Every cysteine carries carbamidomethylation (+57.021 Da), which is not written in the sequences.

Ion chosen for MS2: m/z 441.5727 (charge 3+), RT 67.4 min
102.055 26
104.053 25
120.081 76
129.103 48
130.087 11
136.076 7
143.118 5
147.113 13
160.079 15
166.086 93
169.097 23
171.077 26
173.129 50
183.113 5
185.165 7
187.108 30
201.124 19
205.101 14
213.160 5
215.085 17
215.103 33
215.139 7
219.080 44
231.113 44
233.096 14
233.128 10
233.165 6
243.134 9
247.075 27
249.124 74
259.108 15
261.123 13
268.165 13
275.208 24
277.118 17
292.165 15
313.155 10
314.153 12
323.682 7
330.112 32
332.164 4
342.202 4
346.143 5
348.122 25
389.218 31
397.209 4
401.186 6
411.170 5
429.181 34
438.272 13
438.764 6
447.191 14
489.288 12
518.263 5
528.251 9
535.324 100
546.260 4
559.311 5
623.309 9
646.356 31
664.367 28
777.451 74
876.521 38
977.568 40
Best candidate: VDMTVIEPYKK
Certainty: 99%
Other candidates: none close
PTMs: none; Intensity explained: 52%; Source protein: Bcl-2/adenovirus E1B 19 kDa-interacting protein 2-like protein (BNIPL, Q7Z465); Protein's organism: Homo sapiens; Precursor neutral mass: 1321.696 Da
What each peak is: 147.113 y1, 275.208 y2, 438.272 y3, 535.324 y4, 268.165 y4++, 664.367 y5, 777.451 y6, 876.521 y7, 438.764 y7++, 977.568 y8, 489.288 y8++, 215.103 b2, 346.143 b3, 447.191 b4, 546.260 b5, 129.103 y1-H2O, 130.087 y1-NH3, 646.356 y5-H2O, 323.682 y5-H2O++, 429.181 b4-H2O, 528.251 b5-H2O, 187.108 a2, 518.263 a5, 314.153 internal-MTV-H2O, 330.112 internal-DMT-H2O, 332.164 internal-MTV, 342.202 internal-VIE, 348.122 internal-DMT, 389.218 internal-PYK, 102.055 imm. E, 104.053 imm. M, 136.076 imm. Y

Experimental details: Derived from Homo sapiens. Proteins were proteolysed with trypsin. Fragmentation was done with HCD.